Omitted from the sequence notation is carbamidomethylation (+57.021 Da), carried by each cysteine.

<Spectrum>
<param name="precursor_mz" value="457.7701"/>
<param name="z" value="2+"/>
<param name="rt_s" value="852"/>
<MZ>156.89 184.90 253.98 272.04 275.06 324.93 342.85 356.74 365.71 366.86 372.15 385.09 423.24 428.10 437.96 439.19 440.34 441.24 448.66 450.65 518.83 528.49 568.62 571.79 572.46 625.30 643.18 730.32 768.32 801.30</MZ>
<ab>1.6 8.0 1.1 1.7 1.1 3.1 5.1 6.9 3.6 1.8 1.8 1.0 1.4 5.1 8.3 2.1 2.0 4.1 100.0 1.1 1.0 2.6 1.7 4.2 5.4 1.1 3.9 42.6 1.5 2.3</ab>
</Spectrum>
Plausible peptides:
1. LASALPSQK, probability 99%
Modified residues: none
Calculated monoisotopic mass: 913.5233 Da
Mass error: +2.6 ppm
Share of listed intensity explained: 79%
Bond coverage: 5 of 8
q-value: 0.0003
Organism: Akkermansia muciniphila
Neutral mass: 913.526 Da
Order taken from the database: A4-S7
Assigned peaks: 448.66 = prec-H2O++ | 730.32 = y7 | 184.90 = b2 | 356.74 = y7-H2O++ | 428.10 = a5 | 441.24 = y4-H2O | 643.18 = y6 | 365.71 = y7++ | 801.30 = y8 | 768.32 = b8 | 275.06 = y2

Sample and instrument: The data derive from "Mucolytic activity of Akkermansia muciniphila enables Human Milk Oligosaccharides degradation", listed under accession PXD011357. Sample origin: Akkermansia muciniphila ATCC BAA-835. Peptides were produced with trypsin as the protease. Spectra were acquired by CID fragmentation; the instrument was LTQ Orbitrap. MS2 resolution: low (0.5 m/z tolerance).